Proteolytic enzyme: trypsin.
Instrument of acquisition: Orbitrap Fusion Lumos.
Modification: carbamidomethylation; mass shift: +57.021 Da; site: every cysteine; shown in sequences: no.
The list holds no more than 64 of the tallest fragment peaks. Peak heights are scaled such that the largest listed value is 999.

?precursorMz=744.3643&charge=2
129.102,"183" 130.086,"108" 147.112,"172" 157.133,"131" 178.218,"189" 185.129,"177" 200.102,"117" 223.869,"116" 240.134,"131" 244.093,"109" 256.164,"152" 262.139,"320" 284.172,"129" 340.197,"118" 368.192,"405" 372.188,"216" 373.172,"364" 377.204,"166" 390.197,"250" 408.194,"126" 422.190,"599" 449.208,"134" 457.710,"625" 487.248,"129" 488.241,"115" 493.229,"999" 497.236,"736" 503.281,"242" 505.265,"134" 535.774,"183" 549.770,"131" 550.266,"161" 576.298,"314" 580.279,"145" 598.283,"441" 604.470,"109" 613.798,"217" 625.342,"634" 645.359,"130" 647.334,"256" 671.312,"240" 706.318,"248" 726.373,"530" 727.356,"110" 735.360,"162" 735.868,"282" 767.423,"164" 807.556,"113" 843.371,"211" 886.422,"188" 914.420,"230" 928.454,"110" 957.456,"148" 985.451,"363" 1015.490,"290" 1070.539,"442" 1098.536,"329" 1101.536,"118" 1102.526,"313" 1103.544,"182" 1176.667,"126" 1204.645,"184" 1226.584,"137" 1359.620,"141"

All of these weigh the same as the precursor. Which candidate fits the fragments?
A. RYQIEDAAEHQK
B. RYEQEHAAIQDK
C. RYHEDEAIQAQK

(B)
Matched b and y ions by option: 2 for A, 18 for B and 2 for C.

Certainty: secure, 99%
What each peak is:
147.112 → y1
262.139 → y2
390.197 → y3
503.281 → y4
645.359 → y6
449.208 → b3
706.318 → b5
843.371 → b6
422.190 → b6²⁺
914.420 → b7
457.710 → b7²⁺
985.451 → b8
493.229 → b8²⁺
1098.536 → b9
549.770 → b9²⁺
1226.584 → b10
613.798 → b10²⁺
671.312 → b11²⁺
129.102 → y1-H2O
130.086 → y1-NH3
372.188 → y3-H2O
373.172 → y3-NH3
957.456 → a8
1070.539 → a9
735.360 → prec-H2O²⁺
157.133 → int AI-CO
185.129 → int AI
244.093 → int QD
256.164 → int AAI
735.868 → prec-H2O²⁺ iso1